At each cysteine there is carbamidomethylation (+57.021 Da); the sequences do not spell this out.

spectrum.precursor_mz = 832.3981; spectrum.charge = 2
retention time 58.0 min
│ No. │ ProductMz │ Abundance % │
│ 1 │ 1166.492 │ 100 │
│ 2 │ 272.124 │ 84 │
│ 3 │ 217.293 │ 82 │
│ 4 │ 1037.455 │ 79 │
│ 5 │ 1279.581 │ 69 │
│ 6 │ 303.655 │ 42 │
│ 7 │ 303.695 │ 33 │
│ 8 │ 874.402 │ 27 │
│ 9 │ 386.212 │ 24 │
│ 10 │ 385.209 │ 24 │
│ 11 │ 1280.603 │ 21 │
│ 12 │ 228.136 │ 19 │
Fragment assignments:
386.212: y3
874.402: y8
1037.455: y9
1166.492: y10
1279.581: y11
272.124: b3
385.209: b4
Best candidate: GDVLIEYSENASPNR
Certainty: fairly high, 90%
Elemental formula: C70H110N20O27 | Precursor error: -2.0 ppm | Explained intensity: 67% | Cleavages seen: 6 of 14 | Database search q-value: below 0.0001 | From protein: HlyD family efflux transporter periplasmic adaptor subunit (IGS65_006445, A0AAX1K0S8)

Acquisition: The sample was obtained from Streptococcus mutans serotype C. Conditions of this sample: material: cytoplasmic membrane; medium: Terleckyj defined medium; genotype: wild type. Protease: trypsin. The measurements were made on Q Exactive HF.